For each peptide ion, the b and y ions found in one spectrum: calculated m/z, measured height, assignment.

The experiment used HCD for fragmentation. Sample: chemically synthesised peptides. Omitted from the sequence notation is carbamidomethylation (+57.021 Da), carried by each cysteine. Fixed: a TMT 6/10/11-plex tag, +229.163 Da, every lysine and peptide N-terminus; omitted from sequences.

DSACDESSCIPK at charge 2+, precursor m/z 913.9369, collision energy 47
> 345.1971; 70 "b1"
> 376.2757; 37 "y1"
> 432.2292; 49 "b2"
> 473.3285; 100 "y2"
> 503.2663; 33 "b3"
> 586.4125; 3 "y3"
> 663.2969; 19 "b4"
> 778.3239; 72 "b5"
> 907.3665; 20 "b6"
> 994.3985; 12 "b7"
> 1081.4305; 6 "b8"
> 1241.4612; 2 "b9"

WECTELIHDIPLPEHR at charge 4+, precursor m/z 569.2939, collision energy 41
> 156.5926; 1 "y2++"
> 175.1190; 37 "y1"
> 269.6403; 20 "y4++"
> 312.1779; 57 "y2"
> 416.2495; 11 "b1"
> 441.2205; 19 "y3"
> 538.2732; 100 "y4"
> 545.2921; 23 "b2"
> 557.2936; 1 "y9++"
> 649.8237; 15 "b8++"
> 651.3573; 5 "y5"
> 705.3228; 11 "b3"
> 707.3372; 93 "b9++"
> 748.4100; 16 "y6"
> 763.8792; 4 "b10++"
> 806.3704; 9 "b4"
> 812.4056; 1 "b11++"
> 861.4941; 6 "y7"
> 935.4130; 41 "b5"
> 976.5211; 4 "y8"
> 1048.4971; 42 "b6"
> 1161.5812; 35 "b7"

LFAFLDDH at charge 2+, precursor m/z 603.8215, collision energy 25
> 156.0768; 100 "y1"
> 271.1037; 71 "y2"
> 343.2543; 11 "b1"
> 386.1306; 20 "y3"
> 490.3227; 9 "b2"
> 499.2147; 8 "y4"
> 561.3598; 23 "b3"
> 646.2831; 4 "y5"
> 708.4282; 26 "b4"
> 821.5123; 22 "b5"
> 864.3887; 6 "y7"
> 936.5392; 59 "b6"
> 1051.5662; 85 "b7"

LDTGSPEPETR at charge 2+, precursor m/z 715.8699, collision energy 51
> 175.1190; 86 "y1"
> 276.1666; 100 "y2"
> 343.2543; 31 "b1"
> 405.2092; 3 "y3"
> 458.2812; 77 "b2"
> 502.2620; 52 "y4"
> 559.3289; 19 "b3"
> 616.3503; 37 "b4"
> 703.3824; 31 "b5"
> 728.3574; 6 "y6"
> 800.4351; 2 "b6"
> 815.3893; 1 "y7"
> 872.4108; 3 "y8"
> 929.4777; 6 "b7"
> 973.4585; 6 "y9"

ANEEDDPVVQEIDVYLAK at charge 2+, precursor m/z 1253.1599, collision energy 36
> 301.2073; 4 "b1"
> 376.2757; 29 "y1"
> 415.2502; 4 "b2"
> 447.3128; 19 "y2"
> 544.2928; 10 "b3"
> 560.3969; 19 "y3"
> 673.3354; 10 "b4"
> 723.4603; 16 "y4"
> 788.3624; 29 "b5"
> 822.5287; 21 "y5"
> 903.3893; 100 "b6"
> 937.5556; 10 "y6"
> 1050.6396; 5 "y7"
> 1099.5105; 20 "b8"
> 1179.6823; 5 "y8"
> 1198.5789; 19 "b9"
> 1307.7408; 10 "y9"
> 1455.6801; 4 "b11"
> 1602.9304; 17 "y12"
> 1683.7911; 8 "b13"